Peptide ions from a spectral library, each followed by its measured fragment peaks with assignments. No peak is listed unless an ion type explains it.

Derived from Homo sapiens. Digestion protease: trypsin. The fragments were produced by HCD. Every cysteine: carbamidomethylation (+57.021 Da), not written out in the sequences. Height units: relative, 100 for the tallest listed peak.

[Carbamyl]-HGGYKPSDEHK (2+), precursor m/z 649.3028
110.072	100	Imm-H
129.102	34	y1-H2O
130.087	12	y1-NH3
147.112	20	y1
153.077	30	a1
181.072	28	b1
238.093	8	b2
249.098	10	internal-EH-H2O
266.161	20	y2-H2O
267.108	11	internal-EH
284.171	36	y2
295.115	4	b3
395.204	16	y3-H2O
413.213	16	y3
458.178	9	b4
559.268	16	y10++
566.219	11	internal-PSDEH
567.734	10	b10-NH3++
569.243	15	b5-NH3
640.291	11	prec-H2O++
640.787	64	prec-NH3++
694.315	21	y6-H2O
712.324	66	y6
840.419	13	y7
868.352	8	b8-NH3
997.392	11	b9-NH3
1003.490	4	y8
1060.499	11	y9
1099.508	7	y10-H2O
1117.528	35	y10
1134.467	6	b10-NH3
Conf.: 0.99

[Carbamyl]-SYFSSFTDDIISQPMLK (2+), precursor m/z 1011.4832
101.071	3	Imm-Q
120.081	29	Imm-F
129.102	13	y1-H2O
130.086	7	y1-NH3
136.076	50	Imm-Y
147.113	13	y1
201.106	4	internal-PM-CO
216.098	5	internal-SQ
229.100	13	internal-PM
235.108	7	internal-FS
242.186	4	y2-H2O
260.197	18	y2
276.098	48	b2-H2O
283.144	7	internal-YF-CO
294.109	34	b2
311.138	3	internal-YF
342.184	10	internal-PML
380.160	4	internal-YFS-H2O
391.239	4	y3
398.170	6	internal-YFS
413.182	9	a3
441.176	37	b3
488.290	100	y4
510.198	9	b4-H2O
528.209	10	b4
597.230	10	b5-H2O
599.325	10	y5-NH3
616.352	5	y5
703.382	32	y6
744.295	9	b6-H2O
816.466	19	y7
1044.579	6	y9
1159.603	9	y10
1260.653	16	y11
1407.725	6	y12
1494.749	5	y13
1581.782	5	y14
Conf.: 0.99